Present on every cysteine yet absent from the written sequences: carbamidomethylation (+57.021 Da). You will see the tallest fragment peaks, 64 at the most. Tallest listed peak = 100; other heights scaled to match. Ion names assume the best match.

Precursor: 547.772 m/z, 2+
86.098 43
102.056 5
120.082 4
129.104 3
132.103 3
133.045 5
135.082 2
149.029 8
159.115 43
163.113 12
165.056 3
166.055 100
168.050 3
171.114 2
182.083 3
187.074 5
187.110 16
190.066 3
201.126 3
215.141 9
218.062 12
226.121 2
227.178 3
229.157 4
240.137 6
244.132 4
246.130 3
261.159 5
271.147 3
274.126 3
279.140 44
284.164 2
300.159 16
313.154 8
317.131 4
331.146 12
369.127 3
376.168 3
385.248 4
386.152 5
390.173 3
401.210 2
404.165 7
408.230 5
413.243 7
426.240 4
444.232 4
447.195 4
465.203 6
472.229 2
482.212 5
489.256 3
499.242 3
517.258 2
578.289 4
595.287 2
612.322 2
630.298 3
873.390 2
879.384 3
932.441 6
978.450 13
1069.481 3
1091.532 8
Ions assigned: 166.055 is y1, 279.140 is y2, 86.098 is imm(L/I), 159.115 is a2, 300.159 is int. LGE, 187.110 is b2, 218.062 is int. GC, 331.146 is int. GCI, 215.141 is y2-CH4SO, 404.165 is b4, 413.243 is int. ILGE, 465.203 is y4, 386.152 is b4-H2O, 187.074 is int. GE, 133.045 is imm(C(cam)), 102.056 is imm(E), 578.289 is y5, 317.131 is int. VGC, 444.232 is int. GCIL, 244.132 is b3, 447.195 is y4-H2O, 227.178 is int. IL, 246.130 is int. CI-CO, 274.126 is int. CI, 390.173 is y3-H2O, 376.168 is a4, 499.242 is b5-H2O, 190.066 is int. GC-CO, 226.121 is b3-H2O, 171.114 is int. LG, 401.210 is y4-CH4SO, 612.322 is b6-H2O
Call: SVGCILGEIM[Oxidation]
Confidence: confident, 99%
Matched intensity: 74%; Bond coverage: 7 of 9; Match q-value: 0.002; Observed mass: 1093.529 Da; Peptide ends: one end was not made by the enzyme; Order not fixed by the main ion series: S1-V2, G7-E8

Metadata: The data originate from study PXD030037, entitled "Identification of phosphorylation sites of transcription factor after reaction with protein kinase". Material from Malus domestica was analysed. Digested with chymotrypsin. Instrument | Q Exactive.